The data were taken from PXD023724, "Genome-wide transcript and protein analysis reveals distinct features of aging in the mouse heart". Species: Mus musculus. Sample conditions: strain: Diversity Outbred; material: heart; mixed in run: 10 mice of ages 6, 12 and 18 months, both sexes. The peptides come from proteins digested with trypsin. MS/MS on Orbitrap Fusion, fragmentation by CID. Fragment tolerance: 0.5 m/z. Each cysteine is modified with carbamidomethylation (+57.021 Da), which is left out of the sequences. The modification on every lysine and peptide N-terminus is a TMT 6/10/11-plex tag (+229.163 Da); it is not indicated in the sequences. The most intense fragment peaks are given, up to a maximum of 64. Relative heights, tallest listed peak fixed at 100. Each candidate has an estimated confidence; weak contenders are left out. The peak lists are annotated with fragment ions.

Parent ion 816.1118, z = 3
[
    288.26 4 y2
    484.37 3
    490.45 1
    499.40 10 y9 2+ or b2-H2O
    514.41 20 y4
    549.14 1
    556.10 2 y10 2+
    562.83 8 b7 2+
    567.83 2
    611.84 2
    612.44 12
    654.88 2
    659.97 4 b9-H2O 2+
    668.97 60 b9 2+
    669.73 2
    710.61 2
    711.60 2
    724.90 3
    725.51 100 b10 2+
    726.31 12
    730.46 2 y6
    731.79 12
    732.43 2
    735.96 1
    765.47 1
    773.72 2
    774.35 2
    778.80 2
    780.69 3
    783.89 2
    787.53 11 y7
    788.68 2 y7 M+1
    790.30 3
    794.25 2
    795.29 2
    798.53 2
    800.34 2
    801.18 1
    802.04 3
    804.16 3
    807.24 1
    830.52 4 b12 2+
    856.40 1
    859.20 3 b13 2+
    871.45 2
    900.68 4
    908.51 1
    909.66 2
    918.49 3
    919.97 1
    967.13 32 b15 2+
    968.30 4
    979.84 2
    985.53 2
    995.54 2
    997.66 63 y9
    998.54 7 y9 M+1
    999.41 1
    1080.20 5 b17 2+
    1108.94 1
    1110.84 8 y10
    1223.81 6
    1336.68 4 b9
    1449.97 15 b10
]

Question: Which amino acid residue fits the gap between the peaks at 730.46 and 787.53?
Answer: Gap: 57.07 | Match: glycine (G) | Residue mass: 57.02

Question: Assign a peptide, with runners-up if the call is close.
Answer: MRDSYIEVLLPLGTDPELR, almost certain

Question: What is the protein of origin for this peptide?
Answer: Acyl-coenzyme A thioesterase 9, mitochondrial (Acot9, Q9R0X4), residues 82 to 100.

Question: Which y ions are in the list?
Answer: y2, y4, y6, y7, y9 and y10.

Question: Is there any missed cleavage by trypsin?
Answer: The chain stayed uncut after R2, which makes 1.